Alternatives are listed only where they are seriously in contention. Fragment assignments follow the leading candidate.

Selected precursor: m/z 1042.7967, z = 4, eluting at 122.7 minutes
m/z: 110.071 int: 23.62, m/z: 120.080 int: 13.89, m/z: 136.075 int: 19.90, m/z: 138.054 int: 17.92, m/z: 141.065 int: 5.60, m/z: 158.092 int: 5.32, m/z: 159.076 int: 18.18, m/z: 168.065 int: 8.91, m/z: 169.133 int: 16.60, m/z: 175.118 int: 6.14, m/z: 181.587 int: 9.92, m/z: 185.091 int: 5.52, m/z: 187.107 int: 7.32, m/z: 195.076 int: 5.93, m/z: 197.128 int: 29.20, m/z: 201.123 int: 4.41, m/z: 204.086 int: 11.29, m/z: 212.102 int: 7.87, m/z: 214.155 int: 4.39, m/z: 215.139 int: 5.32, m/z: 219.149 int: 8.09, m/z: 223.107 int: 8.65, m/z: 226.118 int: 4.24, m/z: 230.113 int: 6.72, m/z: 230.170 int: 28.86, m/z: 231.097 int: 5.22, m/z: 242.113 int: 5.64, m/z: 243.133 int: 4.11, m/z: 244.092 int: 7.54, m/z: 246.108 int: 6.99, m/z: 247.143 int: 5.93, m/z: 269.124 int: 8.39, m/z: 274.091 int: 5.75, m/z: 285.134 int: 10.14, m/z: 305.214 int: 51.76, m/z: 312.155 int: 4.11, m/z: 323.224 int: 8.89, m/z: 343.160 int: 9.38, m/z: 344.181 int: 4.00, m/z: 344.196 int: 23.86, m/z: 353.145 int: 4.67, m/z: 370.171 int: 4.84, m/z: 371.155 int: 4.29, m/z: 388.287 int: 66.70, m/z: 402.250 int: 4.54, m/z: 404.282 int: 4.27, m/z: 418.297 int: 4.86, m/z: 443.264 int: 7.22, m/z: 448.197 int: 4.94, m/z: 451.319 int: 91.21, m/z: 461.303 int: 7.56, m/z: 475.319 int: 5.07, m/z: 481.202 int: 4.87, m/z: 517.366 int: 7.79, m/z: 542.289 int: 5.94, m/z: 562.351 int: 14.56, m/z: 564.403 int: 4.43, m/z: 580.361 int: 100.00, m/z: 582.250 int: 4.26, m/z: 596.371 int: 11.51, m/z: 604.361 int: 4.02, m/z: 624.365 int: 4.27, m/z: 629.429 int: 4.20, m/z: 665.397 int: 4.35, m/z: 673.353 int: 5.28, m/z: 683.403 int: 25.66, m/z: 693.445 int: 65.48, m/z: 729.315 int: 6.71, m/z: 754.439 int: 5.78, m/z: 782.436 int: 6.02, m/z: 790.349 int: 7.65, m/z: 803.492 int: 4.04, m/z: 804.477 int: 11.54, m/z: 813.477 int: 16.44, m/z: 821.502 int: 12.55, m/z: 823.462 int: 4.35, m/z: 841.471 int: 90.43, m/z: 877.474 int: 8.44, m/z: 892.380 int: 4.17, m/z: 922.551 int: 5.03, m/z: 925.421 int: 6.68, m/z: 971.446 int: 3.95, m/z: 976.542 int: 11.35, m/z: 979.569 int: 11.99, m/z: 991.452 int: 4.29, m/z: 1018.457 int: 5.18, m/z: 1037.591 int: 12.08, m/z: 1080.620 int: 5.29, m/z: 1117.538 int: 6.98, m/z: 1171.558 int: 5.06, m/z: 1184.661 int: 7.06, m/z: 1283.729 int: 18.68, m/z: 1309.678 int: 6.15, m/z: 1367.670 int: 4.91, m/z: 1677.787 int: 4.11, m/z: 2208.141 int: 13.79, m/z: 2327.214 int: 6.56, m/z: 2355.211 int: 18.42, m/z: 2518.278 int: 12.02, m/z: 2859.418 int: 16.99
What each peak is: [(451.319, "y1"), (580.361, "y2"), (693.445, "y3"), (821.502, "y4"), (922.551, "y5"), (979.569, "y6"), (1080.620, "y7"), (159.076, "b2"), (246.108, "b3"), (841.471, "b5"), (1037.591, "b7"), (1184.661, "b8"), (1283.729, "b9"), (2208.141, "b17"), (2355.211, "b18"), (2518.278, "b19"), (562.351, "y2-H2O"), (803.492, "y4-H2O"), (804.477, "y4-NH3"), (402.250, "y4-H2O++"), (141.065, "b2-H2O"), (823.462, "b5-H2O"), (813.477, "a5"), (2327.214, "a18"), (169.133, "int(PV-CO)"), (197.128, "int(PV)"), (201.123, "int(VT)"), (212.102, "int(TQ-H2O)"), (215.139, "int(IT)"), (219.149, "int(VF-CO)"), (230.113, "int(TQ)"), (231.097, "int(TE)"), (243.133, "int(EI)"), (244.092, "int(QD)"), (247.143, "int(VF)"), (285.134, "int(HF)"), (343.160, "int(VQD)"), (344.181, "int(TEI)"), (344.196, "int(PVF)"), (443.264, "int(PVFV)"), (448.197, "int(HFY)"), (481.202, "int(DDLH)"), (596.371, "int(YK(tmtpro))"), (629.429, "int(K(tmtpro)PV)"), (665.397, "int(SYK(tmtpro)-H2O)"), (673.353, "int(PVFVTE)"), (683.403, "int(SYK(tmtpro))"), (754.439, "int(ASYK(tmtpro))"), (110.071, "immonium H"), (120.080, "immonium F"), (136.075, "immonium Y"), (305.214, "tag ion")]
Putative peptide: SASYK(tmtpro)PVFVTEITDDLHFYVQDVETGTQLEK(tmtpro) - confident, 99%
Mods: a TMTpro tag on K5 and a TMTpro tag on K31
Chemical formula: C177[13C]14H293N39[15N]4O60
Matched intensity: 69%
Backbone bonds with an ion: 16 of 30
Source protein: Staphylococcal nuclease domain-containing protein 1 (Snd1, Q78PY7)
Precursor neutral mass: 4167.158 Da
Residues the ladder does not order: S1-A2, Y4-K5, P6-V7, T10-H17, V20-E24

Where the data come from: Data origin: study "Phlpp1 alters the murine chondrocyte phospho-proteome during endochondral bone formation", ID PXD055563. The biological source of the sample is Mus musculus. Conditions of this sample: material: chondrocytes; extract: total protein (unenriched); fraction: 12. Enzyme: trypsin. Instrument of acquisition: Orbitrap Fusion Lumos.